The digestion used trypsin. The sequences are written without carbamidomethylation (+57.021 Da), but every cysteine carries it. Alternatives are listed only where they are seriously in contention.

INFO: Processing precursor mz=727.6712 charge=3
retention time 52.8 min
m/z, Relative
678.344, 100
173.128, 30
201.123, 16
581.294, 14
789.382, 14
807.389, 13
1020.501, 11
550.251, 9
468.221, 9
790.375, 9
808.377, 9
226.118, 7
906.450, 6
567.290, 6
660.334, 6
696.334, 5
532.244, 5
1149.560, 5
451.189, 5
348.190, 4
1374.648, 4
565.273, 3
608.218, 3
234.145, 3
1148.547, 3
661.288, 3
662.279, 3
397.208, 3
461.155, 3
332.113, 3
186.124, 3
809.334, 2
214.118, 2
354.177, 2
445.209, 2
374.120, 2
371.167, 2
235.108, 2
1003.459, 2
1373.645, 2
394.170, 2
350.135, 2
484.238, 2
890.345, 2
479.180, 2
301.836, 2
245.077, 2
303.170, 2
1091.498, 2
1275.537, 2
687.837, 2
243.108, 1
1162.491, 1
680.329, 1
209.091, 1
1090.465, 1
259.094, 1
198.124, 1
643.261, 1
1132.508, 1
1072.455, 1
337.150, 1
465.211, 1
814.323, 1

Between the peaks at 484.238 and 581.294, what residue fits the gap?
A difference of 97.056 is observed; it matches proline (P), residue mass 97.053.

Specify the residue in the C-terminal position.
K (lysine).

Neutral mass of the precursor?
With 1.00728 as the proton mass, (m/z − 1.00728) × 3 = 2179.992 Da.

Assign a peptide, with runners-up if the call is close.
SLFSDEEPQGANVEPPSYSK
Confidence: 99%
Competing matches: none close

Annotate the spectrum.
a2 (173.128), int. NV-CO (186.124), int. PQ-CO (198.124), b2 (201.123), int. NV (214.118), int. PQ (226.118), y2 (234.145), int. FS (235.108), int. GAN (243.108), int. DE (245.077), int. EE (259.094), b3 (348.190), int. FSD (350.135), int. PQGA (354.177), int. QGAN (371.167), int. DEE (374.120), y3 (397.208), int. PPSY (445.209), int. PQGAN (468.221), int. FSDE (479.180), y4 (484.238), b5-H2O (532.244), b5 (550.251), int. PQGANV (567.290), y5 (581.294), y6-H2O (660.334), b6-H2O (661.288), y6 (678.344), y7-H2O (789.382), y7 (807.389), y8 (906.450), y9-NH3 (1003.459), y9 (1020.501), b10-H2O (1072.455), b10 (1090.465), y11 (1148.547), b12 (1275.537), y13 (1373.645)

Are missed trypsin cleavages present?
No.